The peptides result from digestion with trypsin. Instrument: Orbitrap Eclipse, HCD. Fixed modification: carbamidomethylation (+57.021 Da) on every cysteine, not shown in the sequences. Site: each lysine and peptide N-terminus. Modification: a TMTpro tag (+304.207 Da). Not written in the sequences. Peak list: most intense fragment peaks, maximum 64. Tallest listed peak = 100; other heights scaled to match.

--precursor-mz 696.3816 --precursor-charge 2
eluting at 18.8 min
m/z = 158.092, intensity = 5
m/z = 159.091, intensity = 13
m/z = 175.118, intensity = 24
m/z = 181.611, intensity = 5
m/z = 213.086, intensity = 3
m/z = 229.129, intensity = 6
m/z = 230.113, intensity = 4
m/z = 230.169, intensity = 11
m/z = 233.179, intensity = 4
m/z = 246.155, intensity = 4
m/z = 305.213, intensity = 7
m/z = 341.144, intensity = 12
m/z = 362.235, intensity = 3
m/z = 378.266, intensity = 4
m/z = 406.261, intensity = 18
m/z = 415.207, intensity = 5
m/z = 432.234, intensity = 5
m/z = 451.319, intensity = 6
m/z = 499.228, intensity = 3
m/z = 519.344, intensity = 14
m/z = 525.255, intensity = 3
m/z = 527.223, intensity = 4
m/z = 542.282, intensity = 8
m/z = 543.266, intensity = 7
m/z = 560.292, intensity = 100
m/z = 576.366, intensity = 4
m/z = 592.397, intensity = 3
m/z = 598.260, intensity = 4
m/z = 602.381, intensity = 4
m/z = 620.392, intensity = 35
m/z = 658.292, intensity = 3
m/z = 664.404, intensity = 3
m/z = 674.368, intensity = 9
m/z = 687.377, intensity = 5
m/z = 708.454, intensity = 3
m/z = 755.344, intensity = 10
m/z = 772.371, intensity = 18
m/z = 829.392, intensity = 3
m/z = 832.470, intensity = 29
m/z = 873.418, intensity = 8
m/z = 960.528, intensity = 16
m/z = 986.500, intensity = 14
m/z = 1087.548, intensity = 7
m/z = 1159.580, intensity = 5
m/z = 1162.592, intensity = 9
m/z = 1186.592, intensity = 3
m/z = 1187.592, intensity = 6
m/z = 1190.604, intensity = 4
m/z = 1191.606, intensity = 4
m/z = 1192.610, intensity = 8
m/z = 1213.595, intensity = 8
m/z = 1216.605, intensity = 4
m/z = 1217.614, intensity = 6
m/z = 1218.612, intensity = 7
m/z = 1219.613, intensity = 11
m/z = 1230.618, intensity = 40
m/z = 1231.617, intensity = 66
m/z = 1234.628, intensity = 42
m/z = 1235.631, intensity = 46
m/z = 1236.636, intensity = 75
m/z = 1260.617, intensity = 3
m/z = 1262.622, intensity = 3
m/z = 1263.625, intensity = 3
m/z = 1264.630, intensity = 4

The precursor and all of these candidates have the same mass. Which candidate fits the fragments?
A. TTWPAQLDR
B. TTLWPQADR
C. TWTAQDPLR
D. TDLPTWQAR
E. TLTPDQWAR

E fits best.

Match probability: 99%
Peaks accounted for:
mz,ion
158.092,y1-NH3
159.091,imm. W
175.118,y1
213.086,internal PD
229.129,y2-NH3
246.155,y2
305.213,intact tag
341.144,internal PDQ
378.266,a1
406.261,b1
415.207,y3-NH3
432.234,y3
519.344,b2
527.223,internal PDQW
542.282,y4-H2O
543.266,y4-NH3
560.292,y4
592.397,a3
598.260,internal PDQWA
602.381,b3-H2O
620.392,b3
658.292,y5-NH3
687.377,precursor-H2O(2+)
755.344,y6-NH3
772.371,y6
832.470,b5
873.418,y7
960.528,b6
986.500,y8